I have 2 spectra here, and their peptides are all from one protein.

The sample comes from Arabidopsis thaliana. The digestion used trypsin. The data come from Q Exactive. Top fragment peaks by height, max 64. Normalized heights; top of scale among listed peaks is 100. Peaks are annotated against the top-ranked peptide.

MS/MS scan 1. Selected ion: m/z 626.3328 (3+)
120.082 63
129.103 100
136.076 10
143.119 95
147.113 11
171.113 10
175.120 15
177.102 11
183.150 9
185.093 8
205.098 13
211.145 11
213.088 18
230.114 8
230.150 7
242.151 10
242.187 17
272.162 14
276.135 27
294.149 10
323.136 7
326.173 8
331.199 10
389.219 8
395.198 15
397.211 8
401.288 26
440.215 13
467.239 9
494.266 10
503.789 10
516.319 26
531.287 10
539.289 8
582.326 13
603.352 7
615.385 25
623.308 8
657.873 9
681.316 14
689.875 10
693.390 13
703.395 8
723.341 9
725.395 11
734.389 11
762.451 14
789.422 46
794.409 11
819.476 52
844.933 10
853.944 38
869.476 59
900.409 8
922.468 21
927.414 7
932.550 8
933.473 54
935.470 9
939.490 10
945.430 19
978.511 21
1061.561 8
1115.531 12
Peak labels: 175.12 = y1 +R, 401.29 = y3 +LL, 516.32 = y4 +D, 615.39 = y5 +V, 762.45 = y6 +F, 819.48 = y7 +G, 932.55 = y8 +L, 703.40 = y12 2+, 789.42 = y14 2+ +GD, 853.94 = y15 2+ +E, 171.11 = b1 +[Carbamidomethyl]-L, 945.43 = b8, 1115.53 = b10 +LG, 844.93 = y15-H2O 2+, 927.41 = b8-H2O, 143.12 = a1, 272.16 = a2, 177.10 = internal-GF-CO, 205.10 = internal-GF, 120.08 = Imm-F
Best match: [Carbamidomethyl]-LEGDRESTLGFVDLLR
Certainty: high

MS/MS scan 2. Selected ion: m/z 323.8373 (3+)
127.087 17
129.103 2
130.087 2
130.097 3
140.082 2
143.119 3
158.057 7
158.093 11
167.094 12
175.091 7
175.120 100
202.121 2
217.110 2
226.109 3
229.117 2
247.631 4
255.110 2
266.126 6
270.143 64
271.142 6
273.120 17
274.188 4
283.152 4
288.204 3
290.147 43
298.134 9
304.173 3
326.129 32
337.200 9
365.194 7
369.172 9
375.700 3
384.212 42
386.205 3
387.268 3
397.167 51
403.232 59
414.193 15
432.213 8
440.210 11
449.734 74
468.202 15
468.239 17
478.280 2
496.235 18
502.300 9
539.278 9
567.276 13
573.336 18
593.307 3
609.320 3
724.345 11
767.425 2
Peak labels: 175.12 = y1 +R, 290.15 = y2 +D, 403.23 = y3 +I, 202.12 = y3 2+, 502.30 = y4 +V, 573.34 = y5 +A, 767.43 = y6 +H[Carbamidomethyl], 384.21 = y6 2+, 449.73 = y7 2+ +M, 397.17 = b3 +AMH[Carbamidomethyl], 468.20 = b4 +A, 567.28 = b5 +V, 158.09 = y1-NH3, 273.12 = y2-NH3, 386.21 = y3-NH3, 375.70 = y6-NH3 2+, 175.09 = a2, 369.17 = a3, 440.21 = a4, 539.28 = a5, 229.12 = internal-ID, 266.13 = internal-H[Carbamidomethyl]A, 298.13 = internal-MH[Carbamidomethyl]-CO, 326.13 = internal-MH[Carbamidomethyl], 365.19 = internal-H[Carbamidomethyl]AV, 478.28 = internal-H[Carbamidomethyl]AVI, 496.24 = internal-MH[Carbamidomethyl]AV
Best match: AMH[Carbamidomethyl]AVIDR
Certainty: high

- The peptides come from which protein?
  Ribulose bisphosphate carboxylase large chain (rbcL, O03042).

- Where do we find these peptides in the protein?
  AMHAVIDR (296-303), LEGDRESTLGFVDLLR (335-350).

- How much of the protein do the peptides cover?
  Coverage by residue: 24 of 479 (5%).